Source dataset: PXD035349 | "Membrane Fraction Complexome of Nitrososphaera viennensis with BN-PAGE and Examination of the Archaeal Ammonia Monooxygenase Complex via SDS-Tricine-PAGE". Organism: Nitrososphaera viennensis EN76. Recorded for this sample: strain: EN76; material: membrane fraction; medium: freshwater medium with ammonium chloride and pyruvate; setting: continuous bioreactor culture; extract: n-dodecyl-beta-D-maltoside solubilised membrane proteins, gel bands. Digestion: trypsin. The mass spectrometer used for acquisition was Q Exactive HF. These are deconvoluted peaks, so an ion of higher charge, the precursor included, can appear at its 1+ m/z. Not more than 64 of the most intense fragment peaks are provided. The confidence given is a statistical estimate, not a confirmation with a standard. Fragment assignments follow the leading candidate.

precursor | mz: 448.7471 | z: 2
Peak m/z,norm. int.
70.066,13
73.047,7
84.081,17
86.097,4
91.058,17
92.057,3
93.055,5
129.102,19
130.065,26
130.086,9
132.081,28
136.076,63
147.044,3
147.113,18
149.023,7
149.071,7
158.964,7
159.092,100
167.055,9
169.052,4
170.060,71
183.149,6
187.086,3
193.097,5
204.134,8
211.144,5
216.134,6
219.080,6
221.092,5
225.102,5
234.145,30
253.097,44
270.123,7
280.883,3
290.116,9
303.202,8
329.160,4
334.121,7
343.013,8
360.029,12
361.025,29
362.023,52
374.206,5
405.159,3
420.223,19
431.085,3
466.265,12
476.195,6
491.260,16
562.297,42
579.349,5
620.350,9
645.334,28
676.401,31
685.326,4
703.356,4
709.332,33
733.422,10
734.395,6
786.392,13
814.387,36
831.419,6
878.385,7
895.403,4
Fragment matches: 147.11 = y1 +K, 204.13 = y2 +G, 303.20 = y3 +V, 466.27 = y4 +Y, 579.35 = y5 +L, 676.40 = y6 +P, 733.42 = y7 +G, 221.09 = b2 +YG, 129.10 = y1-H2O, 130.09 = y1-NH3, 193.10 = a2, 70.07 = immonium P, 84.08 = immonium K-NH3, 86.10 = immonium L/I, 136.08 = immonium Y
Call: YGPLYVGK
Probability: 99%
Other possibilities: none
PTMs: none
Monoisotopic mass: 895.4804 Da
Mass error: -0.8 ppm
From protein: NADH-quinone oxidoreductase subunit H (nuoH, A0A060HJG6)
Measured neutral mass: 895.480 Da
Residues the ladder does not order: none